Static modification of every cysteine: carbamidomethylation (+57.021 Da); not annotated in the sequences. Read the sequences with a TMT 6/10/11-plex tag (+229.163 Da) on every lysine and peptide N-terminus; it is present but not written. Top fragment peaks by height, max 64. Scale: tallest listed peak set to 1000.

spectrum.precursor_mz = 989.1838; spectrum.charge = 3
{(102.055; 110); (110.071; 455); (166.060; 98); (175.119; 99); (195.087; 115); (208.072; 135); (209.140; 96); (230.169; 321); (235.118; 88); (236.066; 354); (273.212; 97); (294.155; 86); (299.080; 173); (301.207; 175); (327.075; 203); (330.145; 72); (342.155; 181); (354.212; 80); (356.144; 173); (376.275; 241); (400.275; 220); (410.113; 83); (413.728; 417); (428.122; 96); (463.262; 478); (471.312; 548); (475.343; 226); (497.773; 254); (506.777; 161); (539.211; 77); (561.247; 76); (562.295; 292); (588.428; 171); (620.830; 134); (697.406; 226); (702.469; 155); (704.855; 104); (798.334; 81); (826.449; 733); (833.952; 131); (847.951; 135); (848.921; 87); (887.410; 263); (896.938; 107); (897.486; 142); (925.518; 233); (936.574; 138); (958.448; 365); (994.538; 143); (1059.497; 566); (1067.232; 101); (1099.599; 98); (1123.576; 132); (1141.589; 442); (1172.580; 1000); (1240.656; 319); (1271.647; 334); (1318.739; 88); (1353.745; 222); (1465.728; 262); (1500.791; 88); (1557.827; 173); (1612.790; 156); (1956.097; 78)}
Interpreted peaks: y1 (175.119), y8 (887.410), y9 (958.448), y10 (1059.497), y11 (1172.580), y12 (1271.647), y13^2 (704.855), y14 (1465.728), y15 (1612.790), b1 (301.207), b2 (400.275), b3 (471.312), b5 (697.406), b6 (826.449), b7 (925.518), b9 (1141.589), b10 (1240.656), b11 (1353.745), b13 (1557.827), b14^2 (847.951), b15^2 (897.486), y3-17 (354.212), b8-18 (994.538), b9-18 (1123.576), a1 (273.212), internal GH (195.087), internal GHV (294.155), internal FGH (342.155), internal PEE (356.144), Imm-E (102.055), Imm-H (110.071), whole tag (230.169)
Call: AVAPEEVSEVIFGHVLTAGCGQNPVR (0.99)
Precursor mass error: -1.2 ppm
Bonds covered: 17 of 25
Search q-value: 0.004
From protein: Acetyl-CoA acetyltransferase 2 (HMGCLL1, A0ABI7Z4M2)
Location: 165-190
Cleavage: one end was not made by the enzyme
Residues whose order the peaks leave open: P4-E5, S8-E9, G19-V25

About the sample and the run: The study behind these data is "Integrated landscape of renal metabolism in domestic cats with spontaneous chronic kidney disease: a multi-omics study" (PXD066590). The analysed material came from Felis catus. Sample conditions: material: kidney cortex. Proteolytic enzyme: trypsin. The instrument was Orbitrap Fusion Lumos.